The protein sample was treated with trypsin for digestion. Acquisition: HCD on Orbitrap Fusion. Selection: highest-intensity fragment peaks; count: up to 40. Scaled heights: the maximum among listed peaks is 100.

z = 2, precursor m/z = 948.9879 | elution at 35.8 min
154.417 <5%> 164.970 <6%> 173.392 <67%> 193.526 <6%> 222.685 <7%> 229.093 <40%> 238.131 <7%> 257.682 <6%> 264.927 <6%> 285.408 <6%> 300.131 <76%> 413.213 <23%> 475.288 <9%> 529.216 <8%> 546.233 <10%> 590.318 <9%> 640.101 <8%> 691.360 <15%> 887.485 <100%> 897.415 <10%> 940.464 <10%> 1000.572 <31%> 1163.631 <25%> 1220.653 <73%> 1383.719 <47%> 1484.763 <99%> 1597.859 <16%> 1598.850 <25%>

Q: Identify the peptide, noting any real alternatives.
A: {"NNAITYGYLPVTDLSQK": 0.99}

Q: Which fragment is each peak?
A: b2 (229.093), b3 (300.131), b4 (413.213), y4 (475.288), y5 (590.318), y6 (691.360), y8 (887.485), b8 (897.415), y9 (1000.572), y10 (1163.631), y11 (1220.653), y12 (1383.719), y13 (1484.763), y14 (1597.859), y14 isotope (1598.850)

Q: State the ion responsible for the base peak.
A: Ion: y8. m/z: 887.485. Corresponds to the last 8 residues (PVTDLSQK), charge 1+.

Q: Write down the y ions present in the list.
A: y4, y5, y6, y8, y9, y10, y11, y12, y13 and y14.

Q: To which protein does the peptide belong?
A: Periplasmic oligopeptide-binding protein (oppA, A0A0D8FXN5), residues 316 to 332.

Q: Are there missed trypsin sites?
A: Zero missed sites.